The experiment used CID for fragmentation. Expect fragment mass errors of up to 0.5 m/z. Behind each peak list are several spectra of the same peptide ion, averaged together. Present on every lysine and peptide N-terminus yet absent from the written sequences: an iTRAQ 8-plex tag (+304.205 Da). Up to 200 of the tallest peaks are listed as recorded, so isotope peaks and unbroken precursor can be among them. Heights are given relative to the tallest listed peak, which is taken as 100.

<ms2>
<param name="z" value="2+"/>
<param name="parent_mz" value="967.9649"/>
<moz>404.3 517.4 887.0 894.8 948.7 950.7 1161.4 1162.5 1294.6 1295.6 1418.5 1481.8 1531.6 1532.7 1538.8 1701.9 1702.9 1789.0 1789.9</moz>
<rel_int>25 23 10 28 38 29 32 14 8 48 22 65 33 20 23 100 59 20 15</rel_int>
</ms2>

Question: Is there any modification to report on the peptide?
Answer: No, none to report.

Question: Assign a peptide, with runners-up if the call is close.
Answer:
1. VIAWYDNEWGYSQ [almost certain, 99%]

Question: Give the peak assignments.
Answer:
mz,ion
1161.4,y9
1418.5,y11
1531.6,y12
404.3,b1
517.4,b2
1295.6,b8
1481.8,b9
1538.8,b10
1701.9,b11
1789.0,b12
1162.5,y9 13C
1532.7,y12 13C
1702.9,b11 13C
1789.9,b12 13C

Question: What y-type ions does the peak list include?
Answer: y9, y11 and y12.

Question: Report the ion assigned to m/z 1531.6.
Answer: Peak m/z 1531.6 -> y12: the last 12 residues (IAWYDNEWGYSQ), charge 1+.

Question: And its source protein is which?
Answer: Glyceraldehyde-3-phosphate dehydrogenase GAPA1, chloroplastic (GAPA1, P25856), residues 370 to 382; number of other genes with the same peptide: 1.

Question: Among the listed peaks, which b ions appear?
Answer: b1, b2, b8, b9, b10, b11 and b12.